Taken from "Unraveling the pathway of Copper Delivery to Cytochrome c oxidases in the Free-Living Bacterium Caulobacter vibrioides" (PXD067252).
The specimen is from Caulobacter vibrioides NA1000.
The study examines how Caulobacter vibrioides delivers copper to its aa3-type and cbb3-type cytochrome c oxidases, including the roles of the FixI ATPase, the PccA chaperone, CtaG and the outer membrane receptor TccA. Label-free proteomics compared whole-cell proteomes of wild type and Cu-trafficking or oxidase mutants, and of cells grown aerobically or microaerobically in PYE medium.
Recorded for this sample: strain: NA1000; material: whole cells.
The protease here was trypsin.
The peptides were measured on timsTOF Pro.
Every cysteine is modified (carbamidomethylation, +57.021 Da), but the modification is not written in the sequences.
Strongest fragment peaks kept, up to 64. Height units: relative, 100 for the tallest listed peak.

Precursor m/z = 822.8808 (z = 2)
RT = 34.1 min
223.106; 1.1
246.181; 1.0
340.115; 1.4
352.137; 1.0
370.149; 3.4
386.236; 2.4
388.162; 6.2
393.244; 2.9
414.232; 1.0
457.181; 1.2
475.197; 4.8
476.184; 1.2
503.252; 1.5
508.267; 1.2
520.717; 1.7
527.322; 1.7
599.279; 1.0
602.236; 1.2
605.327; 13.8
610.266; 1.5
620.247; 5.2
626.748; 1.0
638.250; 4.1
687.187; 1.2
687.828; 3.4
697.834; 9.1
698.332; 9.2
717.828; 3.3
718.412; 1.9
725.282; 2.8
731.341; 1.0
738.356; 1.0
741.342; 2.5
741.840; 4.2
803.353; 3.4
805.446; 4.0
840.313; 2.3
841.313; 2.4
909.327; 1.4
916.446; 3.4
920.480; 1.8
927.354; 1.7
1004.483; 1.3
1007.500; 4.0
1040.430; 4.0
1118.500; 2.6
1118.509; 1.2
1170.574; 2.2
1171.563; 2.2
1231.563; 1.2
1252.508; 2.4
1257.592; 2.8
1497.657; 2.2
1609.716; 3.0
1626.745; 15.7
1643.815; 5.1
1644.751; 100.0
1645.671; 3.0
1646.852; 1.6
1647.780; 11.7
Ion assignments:
223.106 a2
246.181 y2
370.149 b3-H2O
388.162 b3
393.244 y3
457.181 b4-H2O
475.197 b4
508.267 y4
520.717 b9 2+
605.327 y5
620.247 b5-H2O
626.748 b11 2+
638.250 b5
697.834 y12 2+
698.332 y12 2+ 13C
718.412 y6
725.282 b6
741.342 y13 2+
741.840 y13 2+ 13C
805.446 y7
840.313 b7
841.313 b7 13C
909.327 b8-H2O
920.480 y8
927.354 b8
1007.500 y9
1040.430 b9
1170.574 y10
1252.508 b11
1257.592 y11
1644.751 precursor
Interpretation: YSHSYSDSLPDFVK (99%)
Calculated monoisotopic mass: 1643.7468 Da | Intensity explained: 72% | Bond coverage: 12 of 13 | Protein match: Acetolactate synthase (CCNA_02185, A0A0H3CA17) | Protein's organism: Caulobacter vibrioides
Further peaks fit a co-eluting peptide: LSAAALDSIGNEAEQR (2+), giving b5 414.232, y4 503.252, y8 916.446, y10 1118.500